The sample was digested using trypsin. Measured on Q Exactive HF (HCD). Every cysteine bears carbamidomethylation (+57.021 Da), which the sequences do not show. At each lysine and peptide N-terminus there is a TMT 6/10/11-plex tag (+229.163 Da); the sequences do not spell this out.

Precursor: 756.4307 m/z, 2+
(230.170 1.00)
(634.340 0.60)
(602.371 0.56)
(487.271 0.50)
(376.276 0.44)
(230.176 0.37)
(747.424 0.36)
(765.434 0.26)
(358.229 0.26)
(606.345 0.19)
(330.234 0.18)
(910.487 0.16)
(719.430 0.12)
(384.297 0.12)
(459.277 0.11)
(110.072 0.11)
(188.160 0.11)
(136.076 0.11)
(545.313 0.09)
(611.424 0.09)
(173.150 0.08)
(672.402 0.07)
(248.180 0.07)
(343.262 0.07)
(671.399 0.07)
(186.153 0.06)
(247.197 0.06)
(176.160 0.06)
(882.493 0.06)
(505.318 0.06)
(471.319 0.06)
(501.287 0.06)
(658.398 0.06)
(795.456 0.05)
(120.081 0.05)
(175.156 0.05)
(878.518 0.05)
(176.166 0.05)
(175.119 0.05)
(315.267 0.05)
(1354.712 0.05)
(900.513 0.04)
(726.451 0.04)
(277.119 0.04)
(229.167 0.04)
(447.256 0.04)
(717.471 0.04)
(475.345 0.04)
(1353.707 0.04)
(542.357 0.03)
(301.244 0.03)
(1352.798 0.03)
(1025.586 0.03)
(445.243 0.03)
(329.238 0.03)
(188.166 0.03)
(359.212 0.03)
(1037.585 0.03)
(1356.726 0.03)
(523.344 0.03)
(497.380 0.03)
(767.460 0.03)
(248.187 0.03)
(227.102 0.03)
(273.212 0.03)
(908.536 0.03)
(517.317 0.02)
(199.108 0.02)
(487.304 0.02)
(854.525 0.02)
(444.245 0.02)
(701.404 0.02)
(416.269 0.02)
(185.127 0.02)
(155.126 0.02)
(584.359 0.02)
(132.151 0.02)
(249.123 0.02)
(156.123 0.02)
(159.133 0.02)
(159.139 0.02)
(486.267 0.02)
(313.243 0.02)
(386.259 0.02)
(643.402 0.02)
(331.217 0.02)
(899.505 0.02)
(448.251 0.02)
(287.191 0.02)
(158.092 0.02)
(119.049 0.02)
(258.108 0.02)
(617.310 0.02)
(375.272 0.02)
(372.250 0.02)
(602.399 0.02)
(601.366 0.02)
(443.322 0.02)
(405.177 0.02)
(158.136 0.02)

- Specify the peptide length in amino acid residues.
  8 residues.

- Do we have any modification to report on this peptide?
  No modification to report.

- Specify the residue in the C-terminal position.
  Lysine, symbol K.

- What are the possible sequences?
  QEFIYPEK (confidence 99%)

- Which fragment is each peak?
  230.17 is cleaved tag | 634.34 is b3 | 602.37 is y3 | 487.27 is b2 | 376.28 is y1 | 747.42 is b4 | 765.43 is y4 | 358.23 is b1 | 606.35 is a3 | 330.23 is a1 | 910.49 is b5 | 719.43 is a4 | 459.28 is a2 | 136.08 is immonium Y | 882.49 is a5 | 505.32 is y2 | 120.08 is immonium F | 878.52 is y5 | 277.12 is int. EF | 1025.59 is y6 | 227.10 is int. PE | 199.11 is int. PE-CO | 487.30 is y2-H2O | 584.36 is y3-H2O | 249.12 is int. EF-CO | 617.31 is b3-NH3

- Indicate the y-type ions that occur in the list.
  y1, y2, y3, y4, y5 and y6.

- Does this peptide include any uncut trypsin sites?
  The peptide contains none.